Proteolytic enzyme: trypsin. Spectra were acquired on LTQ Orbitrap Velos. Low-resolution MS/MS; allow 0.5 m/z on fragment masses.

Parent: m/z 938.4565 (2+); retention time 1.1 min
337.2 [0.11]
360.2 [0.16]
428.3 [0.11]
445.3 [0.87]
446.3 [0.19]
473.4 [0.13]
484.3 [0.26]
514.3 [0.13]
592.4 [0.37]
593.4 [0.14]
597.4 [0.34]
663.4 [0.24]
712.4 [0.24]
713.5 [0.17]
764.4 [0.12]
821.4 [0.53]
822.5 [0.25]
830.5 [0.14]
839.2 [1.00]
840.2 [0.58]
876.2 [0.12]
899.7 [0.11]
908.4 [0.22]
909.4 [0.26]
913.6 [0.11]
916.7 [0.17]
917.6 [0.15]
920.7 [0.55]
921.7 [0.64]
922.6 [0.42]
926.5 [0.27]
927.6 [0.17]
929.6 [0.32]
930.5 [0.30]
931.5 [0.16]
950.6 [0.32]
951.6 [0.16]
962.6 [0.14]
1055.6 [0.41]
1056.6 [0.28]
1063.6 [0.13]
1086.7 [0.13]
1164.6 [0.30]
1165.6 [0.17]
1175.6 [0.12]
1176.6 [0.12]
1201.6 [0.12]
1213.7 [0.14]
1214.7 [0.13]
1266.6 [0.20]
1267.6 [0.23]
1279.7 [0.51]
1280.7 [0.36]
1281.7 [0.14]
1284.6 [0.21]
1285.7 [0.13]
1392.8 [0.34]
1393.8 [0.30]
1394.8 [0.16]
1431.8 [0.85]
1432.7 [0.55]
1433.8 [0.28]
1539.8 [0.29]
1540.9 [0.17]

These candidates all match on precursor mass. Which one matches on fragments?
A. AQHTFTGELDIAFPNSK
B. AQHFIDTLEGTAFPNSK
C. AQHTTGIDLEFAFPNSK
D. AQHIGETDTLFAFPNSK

Best fit: B
The matched b and y ions number 12 for A, 21 for B, 12 for C and 12 for D.

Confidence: near certain
Peak identities:
b3 337.2
y4-NH3 428.3
y4 445.3
y4 M+1 446.3
b4 484.3
y5 592.4
y5 M+1 593.4
b5 597.4
y6 663.4
b6 712.4
y7 764.4
y8 821.4
y8 M+1 822.5
y15^2+ 839.2
b8 926.5
b8 M+1 927.6
p-H2O^2+ 929.6
y9 950.6
y9 M+1 951.6
b9 1055.6
b9 M+1 1056.6
y10 1063.6
y11 1164.6
y11 M+1 1165.6
b11 1213.7
b11 M+1 1214.7
b12-H2O 1266.6
b12-NH3 1267.6
y12 1279.7
y12 M+1 1280.7
b12 1284.6
b12 M+1 1285.7
y13 1392.8
y13 M+1 1393.8
b13 1431.8
b13 M+1 1432.7
y14 1539.8
y14 M+1 1540.9